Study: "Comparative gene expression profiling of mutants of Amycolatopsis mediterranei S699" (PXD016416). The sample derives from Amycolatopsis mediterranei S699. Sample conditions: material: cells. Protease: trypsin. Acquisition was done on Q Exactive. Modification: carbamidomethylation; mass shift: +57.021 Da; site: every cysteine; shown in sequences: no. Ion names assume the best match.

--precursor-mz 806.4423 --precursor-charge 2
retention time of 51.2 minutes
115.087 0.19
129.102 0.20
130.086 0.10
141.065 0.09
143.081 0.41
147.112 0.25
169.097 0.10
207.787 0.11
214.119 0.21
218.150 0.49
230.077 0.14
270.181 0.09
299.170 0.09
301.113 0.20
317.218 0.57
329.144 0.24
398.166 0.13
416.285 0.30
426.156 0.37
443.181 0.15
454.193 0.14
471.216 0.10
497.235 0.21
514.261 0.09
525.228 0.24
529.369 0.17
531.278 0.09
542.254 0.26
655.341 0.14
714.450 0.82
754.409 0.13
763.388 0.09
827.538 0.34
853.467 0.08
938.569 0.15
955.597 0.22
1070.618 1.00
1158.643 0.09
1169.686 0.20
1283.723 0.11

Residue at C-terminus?
That is lysine (K).

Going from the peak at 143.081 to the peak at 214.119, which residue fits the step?
Observed 71.038, residue mass 71.037, matched to alanine (A).

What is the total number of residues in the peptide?
Residues: 16.

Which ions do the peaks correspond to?
147.112 (y1 +K) | 218.150 (y2 +A) | 317.218 (y3 +V) | 416.285 (y4 +V) | 529.369 (y5 +L) | 714.450 (y7 +GQ) | 827.538 (y8 +L) | 955.597 (y9 +Q) | 1070.618 (y10 +D) | 1169.686 (y11 +V) | 1283.723 (y12 +N) | 143.081 (b2 +AA) | 214.119 (b3 +A) | 329.144 (b4 +D) | 542.254 (b6 +NV) | 129.102 (y1-H2O) | 130.086 (y1-NH3) | 938.569 (y9-NH3) | 525.228 (b6-NH3) | 115.087 (a2) | 514.261 (a6) | 230.077 (internal-DN) | 270.181 (internal-VVA) | 299.170 (internal-QLG) | 301.113 (internal-ADN)

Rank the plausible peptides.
{"AAADNVDQLGQLVVAK": "very high"}

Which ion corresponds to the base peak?
Peak at m/z 1070.618, assigned y10: the last 10 residues (DQLGQLVVAK), charge 1+.

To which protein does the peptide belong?
Lrp/AsnC family transcriptional regulator (RAM_08855, A0A9R0NTF5), residues 44 to 59.

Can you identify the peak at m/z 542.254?
m/z 542.254, ion b6, the first 6 residues (AAADNV), charge 1+.